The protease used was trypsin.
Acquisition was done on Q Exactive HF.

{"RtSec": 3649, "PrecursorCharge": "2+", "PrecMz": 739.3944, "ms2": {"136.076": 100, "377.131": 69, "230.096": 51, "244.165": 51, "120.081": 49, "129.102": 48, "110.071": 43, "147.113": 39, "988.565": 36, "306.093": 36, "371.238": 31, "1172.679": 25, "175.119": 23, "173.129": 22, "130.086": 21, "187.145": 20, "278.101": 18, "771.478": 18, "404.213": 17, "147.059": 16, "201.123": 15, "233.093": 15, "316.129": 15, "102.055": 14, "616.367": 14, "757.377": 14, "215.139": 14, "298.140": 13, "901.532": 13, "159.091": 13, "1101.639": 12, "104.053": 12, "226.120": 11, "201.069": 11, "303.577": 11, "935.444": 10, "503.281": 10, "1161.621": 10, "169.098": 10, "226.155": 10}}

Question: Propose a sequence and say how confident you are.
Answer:
  C(+71.04)MALSTAILVGEAK [very high]

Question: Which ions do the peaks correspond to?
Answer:
imm. E 102.055
imm. M 104.053
y1-H2O+ 129.102
y1-NH3+ 130.086
a1+ 147.059
y1+ 147.113
y2-NH3+ 201.123
a2+ 278.101
b2+ 306.093
b3+ 377.131
y4+ 404.213
y5+ 503.281
y6+ 616.367
y9+ 901.532
y10+ 988.565
y11+ 1101.639
y12+ 1172.679

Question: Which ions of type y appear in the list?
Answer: y1, y4, y5, y6, y9, y10, y11 and y12.